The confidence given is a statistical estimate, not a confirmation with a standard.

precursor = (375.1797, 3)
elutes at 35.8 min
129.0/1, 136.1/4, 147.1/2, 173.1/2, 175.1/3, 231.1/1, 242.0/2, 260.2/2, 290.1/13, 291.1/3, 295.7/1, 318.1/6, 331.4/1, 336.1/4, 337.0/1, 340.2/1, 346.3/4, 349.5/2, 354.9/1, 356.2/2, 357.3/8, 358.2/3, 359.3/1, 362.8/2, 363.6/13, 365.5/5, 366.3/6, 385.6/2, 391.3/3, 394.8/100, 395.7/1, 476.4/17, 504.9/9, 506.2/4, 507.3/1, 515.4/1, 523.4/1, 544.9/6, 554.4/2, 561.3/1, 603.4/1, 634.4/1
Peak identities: {"y3": 391.3, "y5^2": 346.3, "y6^2": 394.8, "y7^2": 476.4, "y8^2": 504.9, "b3": 336.1, "Y immonium": 136.1}
Likeliest peptide: DGYPHYMIK
Estimated confidence: very high
Precursor error: +0.4 ppm
Share of listed intensity explained: 57%
Bond coverage: 5 of 8
Precursor neutral mass: 1122.517 Da

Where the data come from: Sample details: medium: YCFA medium. The proteins underwent trypsin digestion. The fragmentation method was CID. Fragments were measured at unit resolution, so match them within 0.5 m/z.